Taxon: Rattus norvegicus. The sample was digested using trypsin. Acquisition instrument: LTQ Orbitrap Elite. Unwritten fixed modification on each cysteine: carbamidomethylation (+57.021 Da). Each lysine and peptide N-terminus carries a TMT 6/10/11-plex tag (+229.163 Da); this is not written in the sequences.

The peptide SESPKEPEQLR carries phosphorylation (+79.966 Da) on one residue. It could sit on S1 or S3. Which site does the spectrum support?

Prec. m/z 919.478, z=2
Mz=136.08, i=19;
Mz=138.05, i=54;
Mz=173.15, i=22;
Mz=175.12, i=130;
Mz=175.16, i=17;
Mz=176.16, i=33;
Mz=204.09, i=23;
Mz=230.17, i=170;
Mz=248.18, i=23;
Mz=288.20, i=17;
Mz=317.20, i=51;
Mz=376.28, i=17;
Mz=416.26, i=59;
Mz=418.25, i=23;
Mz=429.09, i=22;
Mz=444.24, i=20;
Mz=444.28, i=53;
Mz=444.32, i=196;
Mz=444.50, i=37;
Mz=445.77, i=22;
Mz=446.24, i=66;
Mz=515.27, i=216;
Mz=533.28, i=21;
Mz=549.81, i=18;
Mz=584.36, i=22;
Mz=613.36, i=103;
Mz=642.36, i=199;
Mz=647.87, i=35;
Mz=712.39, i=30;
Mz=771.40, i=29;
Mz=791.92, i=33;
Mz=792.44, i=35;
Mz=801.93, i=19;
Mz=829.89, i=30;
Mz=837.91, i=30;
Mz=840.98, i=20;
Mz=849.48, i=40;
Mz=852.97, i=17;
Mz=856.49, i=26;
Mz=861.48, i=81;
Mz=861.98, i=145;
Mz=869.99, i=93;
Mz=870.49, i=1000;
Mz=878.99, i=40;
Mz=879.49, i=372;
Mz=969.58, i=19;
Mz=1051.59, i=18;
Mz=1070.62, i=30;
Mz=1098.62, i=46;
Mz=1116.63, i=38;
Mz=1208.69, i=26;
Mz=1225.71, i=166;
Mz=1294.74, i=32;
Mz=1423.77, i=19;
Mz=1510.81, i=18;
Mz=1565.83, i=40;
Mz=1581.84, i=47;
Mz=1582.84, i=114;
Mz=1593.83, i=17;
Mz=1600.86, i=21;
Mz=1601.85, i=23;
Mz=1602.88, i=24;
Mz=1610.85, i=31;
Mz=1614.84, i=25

The ions b1 at 317.20 and b2 at 446.24 fit S3 and not S1. Site = S3; peptide = SES(+79.97)PKEPEQLR.

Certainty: high
Matched peaks:
  175.12 y1
  230.17 intact tag
  288.20 y2
  317.20 b1
  416.26 y3
  418.25 a2
  446.24 b2
  515.27 b3-H3PO4
  549.81 b6-H3PO4^2
  584.36 int PKE
  613.36 y8^2
  642.36 y5
  647.87 y9-H3PO4^2
  712.39 y10-H3PO4^2
  771.40 y6
  870.49 precursor-H3PO4^2
  969.58 b5-H3PO4
  1098.62 b6-H3PO4
  1208.69 y8-NH3
  1225.71 y8
  1294.74 y9-H3PO4
  1423.77 y10-H3PO4